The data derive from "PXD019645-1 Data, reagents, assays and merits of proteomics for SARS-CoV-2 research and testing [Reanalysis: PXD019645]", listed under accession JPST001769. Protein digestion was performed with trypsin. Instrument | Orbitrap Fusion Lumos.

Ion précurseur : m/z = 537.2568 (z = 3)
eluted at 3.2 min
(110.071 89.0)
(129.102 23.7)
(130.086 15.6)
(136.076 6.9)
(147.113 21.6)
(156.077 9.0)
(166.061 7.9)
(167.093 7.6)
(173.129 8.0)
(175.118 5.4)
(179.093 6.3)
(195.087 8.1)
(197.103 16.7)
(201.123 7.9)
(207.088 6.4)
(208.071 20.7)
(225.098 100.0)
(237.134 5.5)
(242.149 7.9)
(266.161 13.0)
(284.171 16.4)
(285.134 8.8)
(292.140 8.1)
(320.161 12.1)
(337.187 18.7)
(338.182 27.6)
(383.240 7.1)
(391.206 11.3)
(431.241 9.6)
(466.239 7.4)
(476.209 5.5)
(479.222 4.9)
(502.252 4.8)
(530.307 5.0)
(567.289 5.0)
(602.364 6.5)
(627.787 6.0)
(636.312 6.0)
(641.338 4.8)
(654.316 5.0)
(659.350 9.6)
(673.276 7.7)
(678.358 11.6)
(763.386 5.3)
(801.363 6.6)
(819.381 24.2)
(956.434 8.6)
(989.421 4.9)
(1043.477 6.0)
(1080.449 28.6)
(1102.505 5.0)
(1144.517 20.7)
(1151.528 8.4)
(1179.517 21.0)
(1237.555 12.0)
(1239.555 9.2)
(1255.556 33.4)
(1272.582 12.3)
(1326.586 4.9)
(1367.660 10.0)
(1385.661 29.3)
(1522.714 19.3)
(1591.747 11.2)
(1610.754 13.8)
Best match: SHIQTSHC[Carbamidomethyl]EVFHK - almost certain, 99%
Modified residues: carbamidomethylation on C8
Chemical formula: C69H104N22O21S
Calculated monoisotopic mass: 1608.7467 Da
Precursor mass error: +1.2 ppm
Intensity explained: 72%
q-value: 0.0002
Peak annotations: 110.071 [Imm-H]; 129.102 [y1-H2O]; 130.086 [y1-NH3]; 147.113 [y1]; 197.103 [a2]; 207.088 [b2-H2O]; 225.098 [b2]; 242.149 [IQ internal]; 266.161 [y2-H2O]; 284.171 [y2]; 285.134 [FH internal]; 338.182 [b3]; 431.241 [y3]; 466.239 [b4]; 476.209 [b8(2+)]; 530.307 [y4]; 567.289 [b5]; 627.787 [y10-H2O(2+)]; 636.312 [b6-H2O]; 641.338 [y5-H2O]; 654.316 [b6]; 659.350 [y5]; 801.363 [y6-H2O]; 819.381 [y6]; 956.434 [y7]; 1043.477 [y8]; 1080.449 [b9]; 1144.517 [y9]; 1151.528 [a10]; 1179.517 [b10]; 1255.556 [y10-NH3]; 1272.582 [y10]; 1326.586 [b11]; 1367.660 [y11-H2O]; 1385.661 [y11]; 1522.714 [y12]